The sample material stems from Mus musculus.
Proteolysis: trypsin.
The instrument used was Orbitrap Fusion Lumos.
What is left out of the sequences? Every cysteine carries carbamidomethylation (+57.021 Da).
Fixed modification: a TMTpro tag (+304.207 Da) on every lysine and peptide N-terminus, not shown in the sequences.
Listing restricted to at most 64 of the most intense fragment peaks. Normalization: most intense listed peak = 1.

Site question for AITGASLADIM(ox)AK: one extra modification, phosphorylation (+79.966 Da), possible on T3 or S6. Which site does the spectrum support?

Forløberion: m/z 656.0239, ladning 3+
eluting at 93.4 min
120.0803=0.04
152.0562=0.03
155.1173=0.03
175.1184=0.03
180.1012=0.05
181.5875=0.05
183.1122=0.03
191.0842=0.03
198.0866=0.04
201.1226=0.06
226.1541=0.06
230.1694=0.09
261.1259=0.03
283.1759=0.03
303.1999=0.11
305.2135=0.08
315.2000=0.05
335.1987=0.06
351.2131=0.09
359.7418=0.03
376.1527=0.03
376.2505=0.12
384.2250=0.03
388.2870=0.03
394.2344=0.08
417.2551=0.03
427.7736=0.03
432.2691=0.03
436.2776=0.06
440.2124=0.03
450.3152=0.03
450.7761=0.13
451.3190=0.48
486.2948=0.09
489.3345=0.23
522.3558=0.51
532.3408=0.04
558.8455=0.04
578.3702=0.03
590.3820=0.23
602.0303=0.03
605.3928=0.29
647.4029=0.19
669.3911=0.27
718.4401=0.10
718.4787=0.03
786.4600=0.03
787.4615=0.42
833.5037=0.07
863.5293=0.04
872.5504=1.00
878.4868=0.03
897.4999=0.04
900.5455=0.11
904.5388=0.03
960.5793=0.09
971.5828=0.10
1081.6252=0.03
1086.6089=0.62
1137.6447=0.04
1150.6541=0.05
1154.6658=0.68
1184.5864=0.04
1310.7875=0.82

S6 accounts for b3 at 590.3820, b4 at 647.4029 and b5 at 718.4401, which T3 cannot do. The modification is placed on S6, which gives AITGAS(ph)LADIM(ox)AK.

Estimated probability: 99%
Peaks accounted for:
261.1259 → internal IM(ox)
303.1999 → y3-CH4SO++
305.2135 → cleaved tag
335.1987 → y3++
376.1527 → internal DIM(ox)
376.2505 → b1
451.3190 → y1
489.3345 → b2
522.3558 → y2
590.3820 → b3
605.3928 → y3-CH4SO
647.4029 → b4
669.3911 → y3
718.4401 → b5
718.4787 → y4-CH4SO
787.4615 → b6-H3PO4
833.5037 → y5-CH4SO
897.4999 → y5
900.5455 → b7-H3PO4
904.5388 → y6-CH4SO
971.5828 → b8-H3PO4
1081.6252 → y7
1086.6089 → b9-H3PO4
1150.6541 → y8-H3PO4
1184.5864 → b9